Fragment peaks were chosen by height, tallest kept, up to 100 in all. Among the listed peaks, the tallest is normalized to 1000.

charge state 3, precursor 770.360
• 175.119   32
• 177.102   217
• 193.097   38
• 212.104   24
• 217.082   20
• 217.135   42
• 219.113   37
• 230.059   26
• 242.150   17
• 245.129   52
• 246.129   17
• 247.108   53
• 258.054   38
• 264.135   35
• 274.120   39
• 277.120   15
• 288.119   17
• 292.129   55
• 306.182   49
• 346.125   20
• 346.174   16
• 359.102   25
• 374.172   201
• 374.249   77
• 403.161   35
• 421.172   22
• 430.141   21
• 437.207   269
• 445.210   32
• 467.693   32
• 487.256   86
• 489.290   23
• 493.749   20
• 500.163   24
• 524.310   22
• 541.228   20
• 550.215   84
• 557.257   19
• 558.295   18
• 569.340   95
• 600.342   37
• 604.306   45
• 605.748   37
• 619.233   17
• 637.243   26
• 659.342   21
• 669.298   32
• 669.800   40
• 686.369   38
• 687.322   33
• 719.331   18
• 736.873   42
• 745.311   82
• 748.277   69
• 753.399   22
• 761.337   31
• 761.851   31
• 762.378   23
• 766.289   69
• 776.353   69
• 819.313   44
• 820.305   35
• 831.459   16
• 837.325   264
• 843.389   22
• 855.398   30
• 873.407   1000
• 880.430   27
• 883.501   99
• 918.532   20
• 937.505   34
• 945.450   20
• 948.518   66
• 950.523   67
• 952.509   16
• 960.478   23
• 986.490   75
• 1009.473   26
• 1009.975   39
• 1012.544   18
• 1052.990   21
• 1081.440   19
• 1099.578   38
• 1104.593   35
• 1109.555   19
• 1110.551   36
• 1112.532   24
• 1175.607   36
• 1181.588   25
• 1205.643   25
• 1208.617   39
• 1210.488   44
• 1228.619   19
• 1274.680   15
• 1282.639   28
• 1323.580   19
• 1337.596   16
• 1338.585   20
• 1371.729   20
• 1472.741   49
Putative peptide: (+57.02)-FSEESEAPFELIPGDDDARK [more likely than not]
Precursor neutral mass: 2308.058 Da
Peaks accounted for: a1 = 177.10, int. SE = 217.08, int. PF-28 = 217.14, int. PF = 245.13, a2 = 264.14, b2-18 = 274.12, int. FE = 277.12, int. SEA = 288.12, b2 = 292.13, int. SEE = 346.13, int. PFE = 374.17, y3 = 374.25, b3-18 = 403.16, b3 = 421.17, y8^2 = 437.21, int. EAPF = 445.21, int. PFEL = 487.26, y9^2 = 493.75, int. PGDDD = 500.16, b4 = 550.22, int. PFELI = 600.34, y5 = 604.31, b5-18 = 619.23, b5 = 637.24, y6 = 719.33, y13^2 = 736.87, b6-18 = 748.28, b6 = 766.29, y7 = 776.35, b7-18 = 819.31, b7 = 837.33, y8-18 = 855.40, y8 = 873.41, y16^2 = 880.43, y9 = 986.49, y18^2 = 1009.47, y18^2 13C = 1009.98, y19^2 = 1052.99, b9 = 1081.44, y10 = 1099.58, b10 = 1210.49, y11 = 1228.62, b11 = 1323.58, y13 = 1472.74

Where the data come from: The protein sample was treated with trypsin for digestion. Fragment spectra were generated by HCD and measured on Q Exactive.